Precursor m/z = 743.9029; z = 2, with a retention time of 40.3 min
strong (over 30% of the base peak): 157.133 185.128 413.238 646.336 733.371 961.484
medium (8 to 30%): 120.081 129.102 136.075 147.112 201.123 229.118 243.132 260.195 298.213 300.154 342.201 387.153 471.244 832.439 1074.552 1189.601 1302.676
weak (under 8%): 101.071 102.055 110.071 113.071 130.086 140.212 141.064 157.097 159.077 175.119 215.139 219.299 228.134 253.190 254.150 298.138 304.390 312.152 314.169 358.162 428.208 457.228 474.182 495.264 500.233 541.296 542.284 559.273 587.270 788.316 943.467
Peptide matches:
* AILDIEVSPSSDIK - low, 50%
* ALLDIEVSPSSDIK - low, 50%
Measured neutral mass: 1485.791 Da
Assignments under the best match: 102.055 imm E | 129.102 y1-H2O | 130.086 y1-NH3 | 147.112 y1 | 157.133 a2 | 185.128 b2 | 201.123 internal LD-CO | 215.139 internal IE-CO | 229.118 internal LD | 243.132 internal IE | 260.195 y2 | 298.213 b3 | 342.201 internal ILD | 358.162 internal DIE | 387.153 internal PSSD | 413.238 b4 | 457.228 internal DIEV | 471.244 internal LDIE | 500.233 internal PSSDI | 646.336 y6 | 733.371 y7 | 832.439 y8 | 943.467 y9-H2O | 961.484 y9 | 1074.552 y10 | 1189.601 y11 | 1302.676 y12

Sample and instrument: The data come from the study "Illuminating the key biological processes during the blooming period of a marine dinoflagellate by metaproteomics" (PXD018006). Source species: Prorocentrum donghaiense. Sample details: material: cells (field phytoplankton); setting: coastal sea, dinoflagellate bloom area; extract: tryptic peptides, high-pH reversed-phase fraction. The peptides come from proteins digested with trypsin. Fragmentation by HCD; spectra measured on Q Exactive HF.